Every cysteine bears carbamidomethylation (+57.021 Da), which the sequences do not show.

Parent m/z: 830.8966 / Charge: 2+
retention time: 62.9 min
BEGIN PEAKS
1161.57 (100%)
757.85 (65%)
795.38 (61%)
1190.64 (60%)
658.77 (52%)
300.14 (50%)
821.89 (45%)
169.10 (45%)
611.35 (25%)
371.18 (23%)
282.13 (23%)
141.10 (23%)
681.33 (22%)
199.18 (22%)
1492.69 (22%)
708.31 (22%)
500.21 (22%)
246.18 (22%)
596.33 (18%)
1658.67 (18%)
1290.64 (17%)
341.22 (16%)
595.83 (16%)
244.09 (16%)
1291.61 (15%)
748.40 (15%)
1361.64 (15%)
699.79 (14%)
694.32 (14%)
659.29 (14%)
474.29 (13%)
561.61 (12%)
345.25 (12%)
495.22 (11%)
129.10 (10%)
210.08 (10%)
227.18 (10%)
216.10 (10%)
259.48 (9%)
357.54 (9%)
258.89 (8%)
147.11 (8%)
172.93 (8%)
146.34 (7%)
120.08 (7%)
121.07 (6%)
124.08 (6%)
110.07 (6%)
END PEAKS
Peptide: APMAEGGGQNHHEVVK
Certainty: 99%
Mods: none; Molecular formula: C69H109N23O23S; Monoisotopic mass: 1659.7787 Da; Precursor error: -0.1 ppm; Share of listed intensity explained: 71%; Backbone bonds with an ion: 11 of 15; Protein: Vascular endothelial growth factor A, long form (VEGFA, P15692); Residues: 207-222; Protein's organism: Homo sapiens; Observed mass: 1659.779 Da; Order not fixed by the main ion series: G6-N10
Assignments: 147.11 is y1; 246.18 is y2; 345.25 is y3; 474.29 is y4; 611.35 is y5; 748.40 is y6; 1161.57 is y11; 1290.64 is y12; 1361.64 is y13; 681.33 is y13++; 1492.69 is y14; 795.38 is y15++; 169.10 is b2; 300.14 is b3; 371.18 is b4; 500.21 is b5; 658.77 is b13++; 708.31 is b14++; 757.85 is b15++; 129.10 is y1-H2O; 282.13 is b3-H2O; 699.79 is b14-NH3++; 141.10 is a2; 821.89 is p-H2O++; 244.09 is int. EGG; 110.07 is Imm-H

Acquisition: Origin (species): Homo sapiens. MS2 fragmentation method: HCD.